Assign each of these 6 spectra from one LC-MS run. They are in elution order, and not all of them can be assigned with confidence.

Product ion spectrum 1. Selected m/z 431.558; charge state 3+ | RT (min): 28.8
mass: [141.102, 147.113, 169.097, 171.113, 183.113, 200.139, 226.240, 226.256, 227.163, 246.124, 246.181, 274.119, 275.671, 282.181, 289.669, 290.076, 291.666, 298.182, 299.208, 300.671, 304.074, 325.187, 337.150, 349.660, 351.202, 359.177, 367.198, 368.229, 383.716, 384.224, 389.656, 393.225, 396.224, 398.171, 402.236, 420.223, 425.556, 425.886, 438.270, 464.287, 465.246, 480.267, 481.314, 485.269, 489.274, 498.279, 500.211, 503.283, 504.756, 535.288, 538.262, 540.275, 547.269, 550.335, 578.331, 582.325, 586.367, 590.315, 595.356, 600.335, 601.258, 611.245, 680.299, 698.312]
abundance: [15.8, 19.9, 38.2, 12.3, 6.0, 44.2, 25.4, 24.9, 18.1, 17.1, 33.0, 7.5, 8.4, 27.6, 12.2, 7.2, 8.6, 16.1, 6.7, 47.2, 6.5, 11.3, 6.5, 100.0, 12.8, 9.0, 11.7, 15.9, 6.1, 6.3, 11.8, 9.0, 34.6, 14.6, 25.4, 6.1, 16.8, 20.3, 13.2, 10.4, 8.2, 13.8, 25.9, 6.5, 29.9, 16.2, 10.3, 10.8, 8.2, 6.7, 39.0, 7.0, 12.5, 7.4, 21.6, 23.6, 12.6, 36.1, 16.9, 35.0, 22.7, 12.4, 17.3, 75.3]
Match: AKPALNPTSS[+79.9663]VK
Certainty: 0.60
Alternative assignments: AKPALNPTS[+79.9663]SVK (0.35)
Neutral mass: 1291.652 Da
Ion assignments for the first candidate: 141.102 = PA-CO internal, 147.113 = y1, 169.097 = PA internal, 183.113 = b2-NH3, 200.139 = b2, 246.181 = y2, 282.181 = PAL internal, 289.669 = b6-NH3 2+, 298.182 = b6 2+, 300.671 = y6-H3PO4 2+, 325.187 = LNP internal, 349.660 = y6 2+, 351.202 = b4-NH3, 368.229 = b4, 396.224 = PALN internal, 398.171 = y7-NH3 2+, 402.236 = y4-H3PO4, 425.556 = precursor-H2O 3+, 425.886 = precursor-NH3 3+, 464.287 = b5-NH3, 481.314 = b5, 498.279 = y10-H3PO4 2+, 500.211 = y4, 503.283 = y5-H3PO4, 538.262 = y10-H2O 2+, 547.269 = y10 2+, 578.331 = b6-NH3, 595.356 = b6, 600.335 = y6-H3PO4, 601.258 = y5, 680.299 = y6-H2O, 698.312 = y6

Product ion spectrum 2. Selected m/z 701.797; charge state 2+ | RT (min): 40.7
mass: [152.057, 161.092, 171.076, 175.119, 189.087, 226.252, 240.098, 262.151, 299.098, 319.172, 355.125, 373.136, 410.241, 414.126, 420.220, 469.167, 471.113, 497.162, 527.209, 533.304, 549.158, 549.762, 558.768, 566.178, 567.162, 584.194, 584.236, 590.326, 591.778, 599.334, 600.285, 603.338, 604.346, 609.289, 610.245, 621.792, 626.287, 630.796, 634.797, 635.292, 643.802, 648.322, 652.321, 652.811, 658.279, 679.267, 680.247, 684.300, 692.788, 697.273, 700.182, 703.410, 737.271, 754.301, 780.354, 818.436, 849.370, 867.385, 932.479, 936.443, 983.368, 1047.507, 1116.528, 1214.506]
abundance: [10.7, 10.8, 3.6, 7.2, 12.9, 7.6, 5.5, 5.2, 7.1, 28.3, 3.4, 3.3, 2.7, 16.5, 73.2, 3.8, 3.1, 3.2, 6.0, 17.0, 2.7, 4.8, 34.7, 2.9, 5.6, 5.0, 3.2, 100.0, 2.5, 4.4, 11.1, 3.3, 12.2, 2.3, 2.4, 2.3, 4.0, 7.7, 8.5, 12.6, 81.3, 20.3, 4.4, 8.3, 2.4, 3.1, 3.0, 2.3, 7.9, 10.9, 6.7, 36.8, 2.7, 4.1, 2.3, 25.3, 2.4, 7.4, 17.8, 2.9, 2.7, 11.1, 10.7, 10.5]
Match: STS[+79.9663]DNDLGITGSR
Certainty: 0.99
Mods: phosphorylation on S3 | Matched intensity: 59% | Neutral mass: 1401.579 Da
Ion assignments: 161.092 = a2, 171.076 = b2-H2O, 175.119 = y1, 189.087 = b2, 262.151 = y2, 319.172 = y3, 373.136 = b4-H3PO4, 420.220 = y4, 471.113 = b4, 533.304 = y5, 558.768 = y11-H3PO4 2+, 590.326 = y6, 609.289 = y12-H3PO4 2+, 652.811 = precursor-H3PO4 2+, 658.279 = y12 2+, 692.788 = precursor-H2O 2+, 700.182 = b6, 703.410 = y7, 818.436 = y8, 932.479 = y9, 983.368 = b9, 1047.507 = y10, 1116.528 = y11-H3PO4, 1214.506 = y11

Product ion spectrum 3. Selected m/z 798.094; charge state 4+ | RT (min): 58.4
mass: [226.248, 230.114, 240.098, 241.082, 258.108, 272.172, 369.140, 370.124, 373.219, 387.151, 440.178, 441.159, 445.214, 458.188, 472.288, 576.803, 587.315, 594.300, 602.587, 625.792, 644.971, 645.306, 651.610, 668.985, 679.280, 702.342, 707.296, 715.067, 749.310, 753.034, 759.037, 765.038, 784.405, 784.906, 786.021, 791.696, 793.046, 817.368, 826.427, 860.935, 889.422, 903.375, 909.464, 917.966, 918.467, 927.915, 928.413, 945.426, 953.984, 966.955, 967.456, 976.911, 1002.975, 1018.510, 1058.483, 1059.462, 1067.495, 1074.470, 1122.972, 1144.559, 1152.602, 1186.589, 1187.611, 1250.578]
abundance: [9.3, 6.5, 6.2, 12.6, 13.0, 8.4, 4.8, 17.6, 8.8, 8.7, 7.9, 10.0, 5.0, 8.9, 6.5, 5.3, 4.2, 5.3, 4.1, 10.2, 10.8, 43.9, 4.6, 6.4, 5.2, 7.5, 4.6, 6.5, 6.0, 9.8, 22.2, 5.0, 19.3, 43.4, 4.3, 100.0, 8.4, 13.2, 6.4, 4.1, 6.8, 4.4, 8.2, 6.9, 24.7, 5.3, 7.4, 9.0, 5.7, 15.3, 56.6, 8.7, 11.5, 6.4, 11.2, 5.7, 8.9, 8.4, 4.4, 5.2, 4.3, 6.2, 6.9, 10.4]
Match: TS[+79.9663]DQRSNHGKEQIEDFYEQDDDVTPR
Certainty: 0.35
Alternative assignments: T[+79.9663]SDQRSNHGKEQIEDFYEQDDDVTPR (0.30); TSDQRS[+79.9663]NHGKEQIEDFYEQDDDVTPR (0.25)
Neutral mass: 3188.347 Da
Ion assignments for the first candidate: 272.172 = y2, 373.219 = y3, 472.288 = y4, 587.315 = y5, 602.587 = b15 3+, 651.610 = b16 3+, 702.342 = y6, 817.368 = y7, 903.375 = b15 2+, 927.915 = b16-H3PO4 2+, 928.413 = b16-H3PO4 2+ 13C, 945.426 = y8, 976.911 = b16 2+, 1074.470 = y9, 1122.972 = b18 2+

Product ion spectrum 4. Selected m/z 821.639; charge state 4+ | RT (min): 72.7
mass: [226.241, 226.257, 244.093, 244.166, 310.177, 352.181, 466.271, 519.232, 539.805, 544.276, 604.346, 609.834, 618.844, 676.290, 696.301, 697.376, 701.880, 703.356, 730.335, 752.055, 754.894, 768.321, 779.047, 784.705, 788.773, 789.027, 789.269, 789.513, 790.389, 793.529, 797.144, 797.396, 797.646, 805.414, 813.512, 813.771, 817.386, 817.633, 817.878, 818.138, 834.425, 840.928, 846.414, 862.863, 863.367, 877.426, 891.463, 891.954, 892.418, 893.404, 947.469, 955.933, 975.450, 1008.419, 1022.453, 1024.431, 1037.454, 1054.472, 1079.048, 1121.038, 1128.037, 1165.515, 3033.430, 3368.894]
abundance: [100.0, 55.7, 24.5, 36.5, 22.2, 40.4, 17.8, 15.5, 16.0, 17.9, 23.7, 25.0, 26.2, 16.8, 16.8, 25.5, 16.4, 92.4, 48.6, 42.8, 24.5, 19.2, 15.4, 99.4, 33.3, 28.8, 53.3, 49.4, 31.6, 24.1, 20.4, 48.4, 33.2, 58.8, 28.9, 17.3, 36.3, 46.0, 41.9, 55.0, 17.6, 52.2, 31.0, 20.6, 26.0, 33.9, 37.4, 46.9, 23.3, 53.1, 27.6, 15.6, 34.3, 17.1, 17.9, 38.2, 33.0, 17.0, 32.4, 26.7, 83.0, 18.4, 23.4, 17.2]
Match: KLNILPDHFSAPS[+79.9663]PTAESSQHDTPSSSQPK
Certainty: 0.35
Alternative assignments: KLNILPDHFSAPSPTAESSQHDT[+79.9663]PSSSQPK (0.05)
Neutral mass: 3282.527 Da
Ion assignments for the first candidate: 244.166 = y2, 466.271 = b8 2+, 539.805 = b9 2+, 609.834 = b11-H2O 2+, 618.844 = b11 2+, 701.880 = b13-H3PO4 2+, 790.389 = b14-H2O 2+, 797.144 = precursor-H3PO4 4+, 797.396 = precursor-H3PO4 4+ 13C, 797.646 = precursor-H3PO4 4+ 13C2, 817.386 = precursor-NH3 4+, 817.633 = precursor-NH3 4+ 13C, 817.878 = precursor-NH3 4+ 13C2, 892.418 = y17 2+, 975.450 = y19-H3PO4 2+, 1024.431 = y19 2+, 1054.472 = y21-H3PO4 2+

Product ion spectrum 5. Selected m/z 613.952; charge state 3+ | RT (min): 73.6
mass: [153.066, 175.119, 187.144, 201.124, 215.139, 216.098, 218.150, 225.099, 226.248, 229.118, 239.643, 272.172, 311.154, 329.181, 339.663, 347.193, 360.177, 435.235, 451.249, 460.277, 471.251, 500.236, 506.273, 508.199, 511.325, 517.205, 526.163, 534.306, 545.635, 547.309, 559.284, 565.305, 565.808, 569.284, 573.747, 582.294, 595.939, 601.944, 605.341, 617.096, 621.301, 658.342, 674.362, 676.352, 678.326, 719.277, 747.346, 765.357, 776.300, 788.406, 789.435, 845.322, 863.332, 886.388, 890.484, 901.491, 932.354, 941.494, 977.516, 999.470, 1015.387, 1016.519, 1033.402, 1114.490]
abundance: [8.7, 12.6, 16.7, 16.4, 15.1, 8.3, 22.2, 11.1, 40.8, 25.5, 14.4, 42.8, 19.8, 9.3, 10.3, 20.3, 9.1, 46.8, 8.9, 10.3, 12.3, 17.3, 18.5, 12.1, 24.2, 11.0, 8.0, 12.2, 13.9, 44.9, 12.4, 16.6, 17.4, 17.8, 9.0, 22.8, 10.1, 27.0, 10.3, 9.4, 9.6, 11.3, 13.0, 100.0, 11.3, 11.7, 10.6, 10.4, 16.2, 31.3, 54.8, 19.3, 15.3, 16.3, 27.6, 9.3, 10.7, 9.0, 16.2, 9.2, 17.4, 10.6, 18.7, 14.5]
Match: HSLS[+79.9663]VDGSSTLESIEAK
Certainty: 0.90
Alternative assignments: HS[+79.9663]LSVDGSSTLESIEAK (0.05)
Mods: phosphorylation on S4 | Matched intensity: 49% | Neutral mass: 1838.834 Da
Ion assignments for the first candidate: 187.144 = TL-CO internal, 201.124 = y2-NH3, 215.139 = TL internal, 218.150 = y2, 225.099 = b2, 311.154 = b6-H3PO4 2+, 329.181 = y3-H2O, 339.663 = b7-H3PO4 2+, 347.193 = y3, 460.277 = y4, 506.273 = b5-H3PO4, 517.205 = b10-H2O 2+, 547.309 = y5, 573.747 = b11-H2O 2+, 621.301 = b6-H3PO4, 658.342 = y6-H2O, 676.352 = y6, 678.326 = b7-H3PO4, 719.277 = b6, 765.357 = b8-H3PO4, 776.300 = b7, 789.435 = y7, 845.322 = b8-H2O, 863.332 = b8, 890.484 = y8, 932.354 = b9-H2O, 977.516 = y9, 1033.402 = b10-H2O

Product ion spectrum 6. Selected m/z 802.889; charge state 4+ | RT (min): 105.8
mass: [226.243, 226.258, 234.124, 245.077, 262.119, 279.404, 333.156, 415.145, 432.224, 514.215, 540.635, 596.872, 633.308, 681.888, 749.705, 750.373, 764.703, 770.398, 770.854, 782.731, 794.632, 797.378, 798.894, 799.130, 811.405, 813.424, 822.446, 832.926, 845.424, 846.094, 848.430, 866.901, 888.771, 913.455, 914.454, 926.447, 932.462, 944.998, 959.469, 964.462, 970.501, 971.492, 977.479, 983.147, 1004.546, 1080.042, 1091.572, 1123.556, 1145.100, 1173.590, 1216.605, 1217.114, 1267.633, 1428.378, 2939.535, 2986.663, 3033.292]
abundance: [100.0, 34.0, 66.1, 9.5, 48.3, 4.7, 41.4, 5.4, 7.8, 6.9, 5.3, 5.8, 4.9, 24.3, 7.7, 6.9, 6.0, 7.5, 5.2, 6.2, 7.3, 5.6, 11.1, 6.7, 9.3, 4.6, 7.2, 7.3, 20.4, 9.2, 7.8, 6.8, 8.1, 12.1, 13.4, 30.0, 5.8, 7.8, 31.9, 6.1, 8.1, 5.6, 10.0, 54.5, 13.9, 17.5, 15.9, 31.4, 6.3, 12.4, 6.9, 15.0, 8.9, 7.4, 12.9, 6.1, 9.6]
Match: NFAVDETSVSGYIYHQLLGHEVEAQM[+15.9949]VR
Certainty: 0.90
Mods: oxidation on M26 | Matched intensity: 46% | Source protein: Regulator of nonsense transcripts 1 homolog (UPF1, Q9FJR0) | Neutral mass: 3207.527 Da
Ion assignments: 234.124 = a2, 245.077 = DE internal, 262.119 = b2, 333.156 = b3, 432.224 = b4, 811.405 = y21 3+, 848.430 = y7, 913.455 = y15 2+, 926.447 = y24 3+, 959.469 = y25 3+, 977.479 = y8, 983.147 = y26 3+, 1080.042 = y18 2+, 1123.556 = y19 2+, 1216.605 = y21 2+, 1217.114 = y21 2+ 13C

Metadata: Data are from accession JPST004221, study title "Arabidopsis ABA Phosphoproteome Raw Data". Source organism: Arabidopsis thaliana. The study tracks how the Arabidopsis phosphoproteome responds to abscisic acid over time in shoots and roots. Two-week-old wild-type Col-0 seedlings were treated with 50 µM ABA for 0, 15, 30 and 90 min, with three independent biological replicates per condition. Phosphopeptides enriched by HAMMOC (hydroxy acid-modified metal oxide chromatography); label-free quantification by data-dependent acquisition on a Q Exactive. Enzymatic digestion was performed using trypsin. These are HCD spectra acquired on Q Exactive.